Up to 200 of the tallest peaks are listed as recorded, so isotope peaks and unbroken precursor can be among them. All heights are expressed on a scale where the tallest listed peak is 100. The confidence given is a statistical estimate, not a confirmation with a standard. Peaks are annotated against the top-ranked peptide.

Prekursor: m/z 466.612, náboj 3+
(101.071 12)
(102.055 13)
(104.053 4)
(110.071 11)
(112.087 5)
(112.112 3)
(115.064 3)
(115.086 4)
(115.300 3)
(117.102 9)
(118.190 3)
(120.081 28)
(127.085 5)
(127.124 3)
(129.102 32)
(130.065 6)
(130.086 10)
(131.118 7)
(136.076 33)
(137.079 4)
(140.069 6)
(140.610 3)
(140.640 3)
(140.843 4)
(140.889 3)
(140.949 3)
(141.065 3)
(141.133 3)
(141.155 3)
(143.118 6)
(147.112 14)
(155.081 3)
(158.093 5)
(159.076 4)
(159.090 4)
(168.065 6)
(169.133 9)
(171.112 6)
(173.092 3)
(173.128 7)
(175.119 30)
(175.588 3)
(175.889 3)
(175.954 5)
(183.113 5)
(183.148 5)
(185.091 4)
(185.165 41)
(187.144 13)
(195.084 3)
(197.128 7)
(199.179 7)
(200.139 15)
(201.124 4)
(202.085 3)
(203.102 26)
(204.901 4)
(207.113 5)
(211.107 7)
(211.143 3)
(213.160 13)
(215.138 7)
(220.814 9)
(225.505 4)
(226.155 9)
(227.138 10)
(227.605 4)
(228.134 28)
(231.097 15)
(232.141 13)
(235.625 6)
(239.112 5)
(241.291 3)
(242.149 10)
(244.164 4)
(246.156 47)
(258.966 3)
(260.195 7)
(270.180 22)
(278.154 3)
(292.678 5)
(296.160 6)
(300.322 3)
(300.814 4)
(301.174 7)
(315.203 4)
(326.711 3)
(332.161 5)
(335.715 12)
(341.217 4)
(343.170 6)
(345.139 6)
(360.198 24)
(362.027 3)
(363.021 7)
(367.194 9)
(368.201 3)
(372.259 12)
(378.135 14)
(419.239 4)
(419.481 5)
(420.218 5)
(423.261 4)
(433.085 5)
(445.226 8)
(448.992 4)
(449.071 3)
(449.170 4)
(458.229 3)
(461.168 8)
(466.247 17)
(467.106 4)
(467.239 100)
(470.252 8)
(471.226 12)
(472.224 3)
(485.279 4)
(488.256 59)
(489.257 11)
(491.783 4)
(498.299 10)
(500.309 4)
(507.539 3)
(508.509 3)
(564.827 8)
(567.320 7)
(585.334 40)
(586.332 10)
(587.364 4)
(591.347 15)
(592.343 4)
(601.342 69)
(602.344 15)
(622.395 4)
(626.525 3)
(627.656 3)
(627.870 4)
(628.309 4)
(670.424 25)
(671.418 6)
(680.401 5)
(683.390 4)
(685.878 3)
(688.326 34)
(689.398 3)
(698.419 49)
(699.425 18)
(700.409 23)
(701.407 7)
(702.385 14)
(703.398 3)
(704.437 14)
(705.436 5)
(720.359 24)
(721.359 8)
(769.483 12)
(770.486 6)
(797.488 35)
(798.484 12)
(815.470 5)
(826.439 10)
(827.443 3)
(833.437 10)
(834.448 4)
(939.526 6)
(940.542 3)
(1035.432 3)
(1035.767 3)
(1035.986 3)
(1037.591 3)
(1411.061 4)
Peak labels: 175.119 [y1], 232.141 [y2], 360.198 [y3], 488.256 [y4], 601.342 [y5], 301.174 [y5²⁺], 700.409 [y6], 564.827 [y10²⁺], 498.299 [b4], 585.334 [b5], 698.419 [b6], 797.488 [b7], 158.093 [y1-NH3], 343.170 [y3-NH3], 471.226 [y4-NH3], 127.085 [b2-NH3²⁺], 567.320 [b5-H2O], 670.424 [a6], 101.071 [imm. Q], 112.087 [imm. R-NH3], 489.257 [y4 M+1], 586.332 [b5 M+1], 602.344 [y5 M+1], 699.425 [b6 M+1], 701.407 [y6 M+1]
Candidate: LRLDSIVIQQGR (prob. 99%)
Modifications: none
Elemental formula: C60H108N20O18
Backbone bonds with an ion: 9 of 11
Observed mass: 1396.814 Da
Probable second peptide in the scan: VQLPAYLK [z=2] - 147.112 [y1], 228.134 [b2], 260.195 [y2], 341.217 [b3], 423.261 [y3], 591.347 [y5], 704.437 [y6]

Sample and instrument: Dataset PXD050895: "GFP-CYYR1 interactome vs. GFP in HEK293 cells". Organism(s): Homo sapiens. Sample conditions: strain: HEK293; material: cell lysate; extract: GFP-Trap affinity pull-down. Protease for the digest: trypsin. For these measurements the instrument was Q Exactive HF-X and fragmentation was done by HCD.